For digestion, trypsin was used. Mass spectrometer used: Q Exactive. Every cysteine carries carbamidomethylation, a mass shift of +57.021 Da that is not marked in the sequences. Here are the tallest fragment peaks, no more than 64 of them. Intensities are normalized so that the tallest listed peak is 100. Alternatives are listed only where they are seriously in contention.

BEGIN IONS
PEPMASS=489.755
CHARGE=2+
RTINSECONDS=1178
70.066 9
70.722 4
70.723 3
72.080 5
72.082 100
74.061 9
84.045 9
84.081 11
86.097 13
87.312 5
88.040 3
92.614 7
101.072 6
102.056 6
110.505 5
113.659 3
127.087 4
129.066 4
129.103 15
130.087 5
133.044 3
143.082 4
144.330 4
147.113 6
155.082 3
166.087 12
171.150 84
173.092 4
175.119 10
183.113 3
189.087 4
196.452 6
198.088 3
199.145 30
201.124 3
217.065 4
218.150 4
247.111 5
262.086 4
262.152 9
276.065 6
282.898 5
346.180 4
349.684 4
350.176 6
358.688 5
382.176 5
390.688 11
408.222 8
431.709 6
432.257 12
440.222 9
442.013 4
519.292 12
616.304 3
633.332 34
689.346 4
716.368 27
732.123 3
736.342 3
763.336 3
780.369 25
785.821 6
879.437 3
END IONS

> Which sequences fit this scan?
- VVM[Oxidation]NSGISR - 99%

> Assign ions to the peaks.
imm(V): 72.082
imm(L/I): 86.097
a2: 171.150
y1: 175.119
int. IS-H2O: 183.113
b2: 199.145
int. IS: 201.124
int. VM[Oxidation]: 247.111
int. M[Oxidation]N: 262.086
y2: 262.152
b3: 346.180
y7-CH4SO++: 358.688
y7-NH3++: 382.176
y7++: 390.688
y8-CH4SO++: 408.222
y8-NH3++: 431.709
y4: 432.257
y8++: 440.222
y5: 519.292
y6-NH3: 616.304
y6: 633.332
y7-CH4SO: 716.368
y7-NH3: 763.336
y7: 780.369
y8: 879.437

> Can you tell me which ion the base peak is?
m/z 72.082 represents imm(V), namely the immonium ion of valine.

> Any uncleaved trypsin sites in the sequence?
None were missed.